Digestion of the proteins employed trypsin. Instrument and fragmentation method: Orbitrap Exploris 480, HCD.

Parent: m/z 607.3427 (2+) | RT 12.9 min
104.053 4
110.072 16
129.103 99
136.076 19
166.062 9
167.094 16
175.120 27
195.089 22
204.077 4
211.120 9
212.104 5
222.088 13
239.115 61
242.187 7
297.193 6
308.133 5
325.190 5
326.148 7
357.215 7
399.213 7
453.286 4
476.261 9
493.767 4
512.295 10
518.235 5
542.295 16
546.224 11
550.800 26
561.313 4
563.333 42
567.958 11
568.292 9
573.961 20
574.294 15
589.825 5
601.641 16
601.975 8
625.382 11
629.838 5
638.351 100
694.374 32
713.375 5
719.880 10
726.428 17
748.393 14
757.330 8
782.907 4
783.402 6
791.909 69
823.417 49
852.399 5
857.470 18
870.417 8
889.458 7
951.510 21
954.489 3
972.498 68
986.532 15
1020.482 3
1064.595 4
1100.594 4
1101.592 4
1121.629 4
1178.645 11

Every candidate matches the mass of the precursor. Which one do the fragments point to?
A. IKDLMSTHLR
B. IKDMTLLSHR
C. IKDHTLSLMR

The answer is IKDMTLLSHR, option B.

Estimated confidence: secure, 99%
Fragment annotation: 104.053 is Imm-M | 110.072 is Imm-H | 175.120 is y1 | 242.187 is b2 | 357.215 is b3 | 399.213 is y3 | 512.295 is y4 | 550.800 is y9 2+ | 625.382 is y5 | 726.428 is y6 | 857.470 is y7 | 954.489 is y8-H2O | 972.498 is y8 | 1100.594 is y9 | 1101.592 is y9 isotope
Apparently also in the isolation window: THSGYPGGLKEMPYKR, charge 3, m/z 607.64; its peaks: 239.115 is b2 | 326.148 is b3 | 563.333 is y4 | 694.374 is y5 | 757.330 is b8 | 823.417 is y6 | 870.417 is b9 | 951.510 is y7 | 1064.595 is y8 | 1178.645 is y10